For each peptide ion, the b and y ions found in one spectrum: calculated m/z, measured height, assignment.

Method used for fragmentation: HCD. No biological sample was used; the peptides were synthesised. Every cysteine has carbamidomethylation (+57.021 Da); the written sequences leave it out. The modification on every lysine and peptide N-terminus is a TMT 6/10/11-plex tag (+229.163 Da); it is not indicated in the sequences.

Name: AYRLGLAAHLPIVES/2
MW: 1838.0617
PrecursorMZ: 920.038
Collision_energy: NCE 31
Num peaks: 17
301.2073 3 b1
334.1609 6 y3
523.3214 4 b8 2+
544.2977 33 y5
591.8509 75 b9 2+
620.3718 2 b3
648.3929 100 b10 2+
657.3818 5 y6
696.9193 30 b11 2+
753.4613 48 b12 2+
794.4407 3 y7
802.9955 39 b13 2+
867.5168 33 b14 2+
974.5984 3 b7
1045.6356 8 b8
1182.6945 12 b9
1295.7786 25 b10

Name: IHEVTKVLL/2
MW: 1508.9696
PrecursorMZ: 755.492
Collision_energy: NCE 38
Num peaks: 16
343.2543 100 b1
344.2544 7 y3
480.3132 40 b2
583.8685 87 b6 2+
584.3686 51 y8 2+
609.3558 59 b3
633.4027 72 b7 2+
689.9448 51 b8 2+
701.5123 20 y4
708.4242 32 b4
802.5599 37 y5
809.4719 15 b5
901.6284 33 y6
1030.6710 28 y7
1166.7297 3 b6
1167.7299 48 y8

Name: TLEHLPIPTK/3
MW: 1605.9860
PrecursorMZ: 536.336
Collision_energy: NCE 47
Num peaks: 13
287.6917 9 y3 2+
331.2179 25 b1
355.7054 37 b4 2+
376.2757 36 y1
412.2474 1 b5 2+
444.3019 29 b2
477.3234 27 y2
573.3445 100 b3
574.3762 69 y3
687.4603 2 y4
710.4034 18 b4
784.5130 2 y5
823.4875 1 b5

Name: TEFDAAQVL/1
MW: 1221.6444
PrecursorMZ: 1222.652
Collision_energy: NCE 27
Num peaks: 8
331.2179 6 b1
460.2605 16 b2
607.3289 13 b3
722.3558 74 b4
793.3929 41 b5
864.4301 59 b6
992.4886 100 b7
1091.5570 99 b8

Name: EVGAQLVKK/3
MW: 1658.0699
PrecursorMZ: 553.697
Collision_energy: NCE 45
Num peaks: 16
359.2128 59 b1
367.2704 5 y2 2+
376.2757 100 y1
416.8047 6 y3 2+
458.2812 22 b2
515.3027 26 b3
537.3760 3 y5 2+
586.3398 29 b4
601.4053 12 y7 2+
650.9395 6 y8 2+
714.3984 52 b5
733.5336 14 y2
827.4824 26 b6
832.6021 9 y3
926.5508 18 b7
945.6861 5 y4

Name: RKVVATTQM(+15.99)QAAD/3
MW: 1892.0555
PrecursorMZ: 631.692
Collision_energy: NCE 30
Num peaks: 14
134.0448 17 y1
205.0819 50 y2
276.1190 10 y3
404.1776 7 y4
471.3367 7 b4 2+
506.8552 7 b5 2+
551.2130 3 y5
557.3790 10 b6 2+
607.9029 20 b7 2+
671.9322 100 b8 2+
745.4499 93 b9 2+
809.4792 80 b10 2+
844.9977 57 b11 2+
880.5163 3 b12 2+

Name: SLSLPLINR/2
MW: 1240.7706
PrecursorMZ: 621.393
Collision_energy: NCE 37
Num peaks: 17
175.1190 54 y1
289.1619 9 y2
306.6950 3 y5 2+
317.2022 35 b1
402.2459 4 y3
430.2863 20 b2
515.3300 2 y4
517.3184 53 b3
612.3828 75 y5
630.4024 100 b4
725.4669 8 y6
727.4551 8 b5
812.4988 25 y7
840.5392 44 b6
925.5829 18 y8
953.6233 10 b7
1067.6663 12 b8

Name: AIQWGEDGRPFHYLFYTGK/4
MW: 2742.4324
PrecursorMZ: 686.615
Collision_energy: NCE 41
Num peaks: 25
301.2073 28 b1
376.2757 37 y1
414.2914 33 b2
433.2972 73 y2
534.3448 82 y3
541.9458 8 b12 3+
542.3500 47 b3
596.3003 5 b13 3+
621.8251 21 b9 2+
670.3514 6 b10 2+
697.4082 51 y4
728.4293 9 b4
743.8857 100 b11 2+
785.4507 5 b5
812.4151 80 b12 2+
844.4766 36 y5
857.9670 1 y12 2+
893.9468 11 b13 2+
914.4933 6 b6
915.4805 4 y13 2+
957.5607 8 y6
1008.5125 1 y15 2+
1029.5203 19 b7
1086.5417 2 b8
1486.7640 1 b11

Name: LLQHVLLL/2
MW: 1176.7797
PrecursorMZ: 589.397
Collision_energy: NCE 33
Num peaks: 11
245.1860 4 y2
361.2315 100 b4 2+
361.7316 37 y6 2+
410.7657 73 b5 2+
456.3383 2 b2
467.3078 32 b6 2+
523.8498 5 b7 2+
584.3969 12 b3
721.4558 7 b4
722.4559 3 y6
820.5242 2 b5

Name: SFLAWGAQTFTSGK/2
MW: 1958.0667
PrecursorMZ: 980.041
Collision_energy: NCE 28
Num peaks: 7
464.2707 25 b2
577.3547 50 b3
648.3918 100 b4
834.4711 50 b5
1125.6101 75 y9
1311.6895 50 y10
1382.7266 25 y11

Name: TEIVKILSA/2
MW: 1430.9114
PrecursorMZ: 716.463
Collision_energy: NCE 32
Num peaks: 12
177.0870 1 y2
331.2179 13 b1
460.2605 19 b2
515.3391 37 b5 2+
571.8811 67 b6 2+
573.3445 13 b3
628.4232 100 b7 2+
671.9391 42 b8 2+
760.5130 8 y5
859.5814 6 y6
972.6655 5 y7
1101.7081 5 y8